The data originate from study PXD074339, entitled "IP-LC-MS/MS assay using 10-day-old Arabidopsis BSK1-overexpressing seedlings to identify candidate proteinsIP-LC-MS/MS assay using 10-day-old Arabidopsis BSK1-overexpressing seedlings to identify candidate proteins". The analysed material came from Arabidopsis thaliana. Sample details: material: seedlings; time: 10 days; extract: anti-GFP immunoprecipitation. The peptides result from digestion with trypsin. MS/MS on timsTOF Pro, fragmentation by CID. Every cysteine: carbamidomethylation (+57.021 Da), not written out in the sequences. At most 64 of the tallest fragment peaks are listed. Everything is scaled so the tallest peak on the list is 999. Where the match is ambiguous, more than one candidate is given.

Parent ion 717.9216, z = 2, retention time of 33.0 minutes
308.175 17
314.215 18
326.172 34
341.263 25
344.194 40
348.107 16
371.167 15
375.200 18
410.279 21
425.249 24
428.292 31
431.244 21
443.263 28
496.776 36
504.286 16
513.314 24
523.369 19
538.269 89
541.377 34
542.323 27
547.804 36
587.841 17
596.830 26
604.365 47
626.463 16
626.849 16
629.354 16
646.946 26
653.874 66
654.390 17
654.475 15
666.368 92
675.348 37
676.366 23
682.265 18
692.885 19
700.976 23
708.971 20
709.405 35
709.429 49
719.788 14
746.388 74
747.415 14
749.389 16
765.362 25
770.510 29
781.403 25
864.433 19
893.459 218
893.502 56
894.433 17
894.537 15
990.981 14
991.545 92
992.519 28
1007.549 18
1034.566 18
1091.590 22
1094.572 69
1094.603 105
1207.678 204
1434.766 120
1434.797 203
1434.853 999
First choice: KVLSIIDKYAER (99%)
Modified residues: none; Elemental formula: C65H111N17O19; Error: +3.1 ppm; Share of listed intensity explained: 51%; Bond coverage: 9 of 11
What each peak is:
ion	m/z
y3+	375.20
y4+	538.27
y5+	666.37
y6+	781.40
y8+	1007.55
y8++	504.29
y9+	1094.57
y9++	547.80
y10+	1207.68
y11++	653.87
b3+	341.26
b4+	428.29
b5+	541.38
b6+	654.48
b4-H2O+	410.28
b5-H2O+	523.37
a6+	626.46
precursor-NH3++	709.41
precursor+	1434.85